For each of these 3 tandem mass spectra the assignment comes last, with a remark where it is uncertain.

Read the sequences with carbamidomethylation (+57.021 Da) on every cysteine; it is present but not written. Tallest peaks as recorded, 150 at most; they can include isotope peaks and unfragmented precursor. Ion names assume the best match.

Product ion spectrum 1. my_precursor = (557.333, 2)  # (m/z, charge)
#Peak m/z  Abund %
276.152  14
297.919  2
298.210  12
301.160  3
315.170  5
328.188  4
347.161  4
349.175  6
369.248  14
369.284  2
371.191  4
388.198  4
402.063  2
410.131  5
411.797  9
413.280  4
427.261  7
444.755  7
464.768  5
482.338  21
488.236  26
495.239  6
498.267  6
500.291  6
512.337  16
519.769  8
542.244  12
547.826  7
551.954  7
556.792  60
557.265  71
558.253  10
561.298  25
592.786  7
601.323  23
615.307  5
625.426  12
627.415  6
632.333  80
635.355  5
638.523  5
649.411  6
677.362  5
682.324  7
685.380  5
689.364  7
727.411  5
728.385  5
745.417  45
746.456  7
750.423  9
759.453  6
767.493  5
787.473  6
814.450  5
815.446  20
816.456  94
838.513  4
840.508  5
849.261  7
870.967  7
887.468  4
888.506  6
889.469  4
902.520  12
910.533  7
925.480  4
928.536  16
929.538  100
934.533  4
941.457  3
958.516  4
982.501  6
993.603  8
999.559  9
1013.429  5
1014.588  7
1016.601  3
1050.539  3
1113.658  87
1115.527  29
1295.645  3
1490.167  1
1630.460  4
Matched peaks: [(561.298, "y4"), (632.333, "y5 +A"), (745.417, "y6 +L"), (816.456, "y7 +A"), (929.538, "y8 +L"), (298.210, "b3 +ALL"), (369.248, "b4 +A"), (482.338, "b5 +L"), (767.493, "b7 +AK(+86.04)"), (615.307, "y5-NH3"), (727.411, "y6-H2O"), (728.385, "y6-NH3"), (1113.658, "precursor")]
Sequence: ALLALAK(+86.04)GDR (90%)

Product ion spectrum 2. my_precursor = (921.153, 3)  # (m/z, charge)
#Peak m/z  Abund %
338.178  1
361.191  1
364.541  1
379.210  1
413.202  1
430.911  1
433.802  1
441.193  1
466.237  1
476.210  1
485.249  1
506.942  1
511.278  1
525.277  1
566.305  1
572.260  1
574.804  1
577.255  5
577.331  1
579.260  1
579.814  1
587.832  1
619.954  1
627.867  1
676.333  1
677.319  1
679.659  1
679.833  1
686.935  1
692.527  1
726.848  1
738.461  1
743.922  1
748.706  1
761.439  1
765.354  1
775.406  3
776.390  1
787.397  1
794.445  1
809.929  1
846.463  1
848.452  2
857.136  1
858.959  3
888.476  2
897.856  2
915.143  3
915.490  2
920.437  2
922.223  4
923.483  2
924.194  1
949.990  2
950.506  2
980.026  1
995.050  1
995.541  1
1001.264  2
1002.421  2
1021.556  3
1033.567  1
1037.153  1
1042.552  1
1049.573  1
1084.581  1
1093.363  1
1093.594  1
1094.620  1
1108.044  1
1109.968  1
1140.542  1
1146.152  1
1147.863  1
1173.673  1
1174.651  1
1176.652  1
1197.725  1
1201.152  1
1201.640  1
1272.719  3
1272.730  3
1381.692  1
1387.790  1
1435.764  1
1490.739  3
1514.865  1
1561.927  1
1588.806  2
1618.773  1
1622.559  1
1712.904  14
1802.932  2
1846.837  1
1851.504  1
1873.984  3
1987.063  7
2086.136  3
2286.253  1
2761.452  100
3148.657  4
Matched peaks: [(476.210, "y4"), (577.255, "y5 +T"), (676.333, "y6 +V"), (775.406, "y7 +V"), (888.476, "y8 +I"), (1272.719, "y11 +VK(+86.04)A"), (743.922, "y13(2+) +DV"), (1712.904, "y15 +PE"), (949.990, "y16(2+) +W"), (1042.552, "y18(2+) +NA"), (379.210, "b4"), (466.237, "b5 +S"), (525.277, "b10(2+)"), (1588.806, "b15"), (1802.932, "b16 +K(+86.04)"), (1873.984, "b17 +A"), (1987.063, "b18 +I"), (2086.136, "b19 +V"), (2286.253, "b21 +VT"), (1201.152, "b22(2+) +D"), (627.867, "y11-H2O(2+)"), (848.452, "y15-NH3(2+)"), (1084.581, "b20-NH3(2+)"), (915.143, "precursor-H2O(3+)"), (915.490, "precursor-NH3(3+)"), (2761.452, "precursor"), (485.249, "int LNAW")]
Sequence: GHIASVLNAWPEDVVK(+86.04)AIVVTDGER (35%)

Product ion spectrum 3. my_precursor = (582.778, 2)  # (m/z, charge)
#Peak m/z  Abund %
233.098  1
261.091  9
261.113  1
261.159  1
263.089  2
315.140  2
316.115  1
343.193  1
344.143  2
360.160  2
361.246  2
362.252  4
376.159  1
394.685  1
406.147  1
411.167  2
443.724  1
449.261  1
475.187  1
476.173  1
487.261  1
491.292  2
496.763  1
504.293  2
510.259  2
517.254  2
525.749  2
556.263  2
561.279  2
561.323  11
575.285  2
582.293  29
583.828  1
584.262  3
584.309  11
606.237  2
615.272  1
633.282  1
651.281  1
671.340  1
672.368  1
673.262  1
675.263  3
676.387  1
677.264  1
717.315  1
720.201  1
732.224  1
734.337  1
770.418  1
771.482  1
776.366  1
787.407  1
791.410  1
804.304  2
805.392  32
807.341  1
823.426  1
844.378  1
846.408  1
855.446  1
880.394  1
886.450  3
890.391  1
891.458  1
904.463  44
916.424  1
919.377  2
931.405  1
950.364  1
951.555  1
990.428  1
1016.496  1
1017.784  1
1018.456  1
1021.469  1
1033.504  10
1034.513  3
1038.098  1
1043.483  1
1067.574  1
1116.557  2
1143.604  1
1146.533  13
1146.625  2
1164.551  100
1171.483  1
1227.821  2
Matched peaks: [(361.246, "y2 +K(+86.04)K"), (561.323, "y4 +AE"), (805.392, "y6 +DE"), (904.463, "y7 +V"), (1033.504, "y8 +E"), (517.254, "y8(2+)"), (261.091, "b2 +ME"), (360.160, "b3 +V"), (475.187, "b4 +D"), (675.263, "b6 +EA"), (804.304, "b7 +E"), (394.685, "y6-NH3(2+)"), (886.450, "y7-H2O"), (443.724, "y7-H2O(2+)"), (233.098, "a2"), (1164.551, "precursor"), (316.115, "int DEA"), (344.143, "int EVD"), (1034.513, "y8+i")]
Sequence: MEVDEAEK(+86.04)K (75%) / MEVDEAEKK(+86.04) (10%)
The doubt is over which residue is modified.

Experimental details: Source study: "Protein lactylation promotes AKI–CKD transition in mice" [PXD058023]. Species: Mus musculus. Digestion was done with trypsin. Recorded on timsTOF Pro. These are deconvoluted peaks, so an ion of higher charge, the precursor included, can appear at its 1+ m/z.